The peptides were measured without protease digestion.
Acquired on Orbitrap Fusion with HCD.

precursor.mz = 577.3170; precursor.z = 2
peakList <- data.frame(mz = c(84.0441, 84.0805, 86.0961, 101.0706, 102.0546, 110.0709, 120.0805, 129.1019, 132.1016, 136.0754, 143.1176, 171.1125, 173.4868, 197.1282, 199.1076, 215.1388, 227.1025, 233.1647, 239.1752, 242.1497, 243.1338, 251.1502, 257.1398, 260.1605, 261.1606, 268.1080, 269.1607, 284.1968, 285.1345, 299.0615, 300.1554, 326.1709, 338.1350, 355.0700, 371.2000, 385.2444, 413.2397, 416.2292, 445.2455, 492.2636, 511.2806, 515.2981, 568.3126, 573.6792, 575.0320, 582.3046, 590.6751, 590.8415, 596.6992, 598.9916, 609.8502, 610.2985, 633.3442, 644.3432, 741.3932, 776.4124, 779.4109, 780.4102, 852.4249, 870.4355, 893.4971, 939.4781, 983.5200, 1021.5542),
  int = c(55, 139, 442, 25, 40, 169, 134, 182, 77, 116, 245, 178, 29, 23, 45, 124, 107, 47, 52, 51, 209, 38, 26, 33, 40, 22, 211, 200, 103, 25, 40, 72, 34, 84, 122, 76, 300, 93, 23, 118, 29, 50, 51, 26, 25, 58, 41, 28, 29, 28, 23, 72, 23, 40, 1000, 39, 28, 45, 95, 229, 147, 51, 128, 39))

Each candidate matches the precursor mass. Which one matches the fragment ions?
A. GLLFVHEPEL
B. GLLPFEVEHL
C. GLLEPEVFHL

Answer: C
The b and y ion matches total 7 for A, 7 for B and 13 for C.

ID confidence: near certain
Annotation: 741.3932: y6; 86.0961: imm L/I; 413.2397: b4; 143.1176: a2; 870.4355: y7; 269.1607: y2; 243.1338: internal LE; 284.1968: b3; 171.1125: b2; 110.0709: imm H; 120.0805: imm F; 983.5200: y8; 215.1388: internal LE-CO; 371.2000: y6++; 492.2636: y8++; 227.1025: internal EP; 285.1345: internal FH; 852.4249: y7-H2O; 416.2292: y3; 132.1016: y1; 385.2444: a4; 610.2985: internal PEVFH; 326.1709: internal PEV; 84.0441: imm E-H2O; 568.3126: precursor-H2O++; 515.2981: y4; 199.1076: internal EP-CO; 102.0546: imm E; 644.3432: y5; 251.1502: y2-H2O; 257.1398: internal FH-CO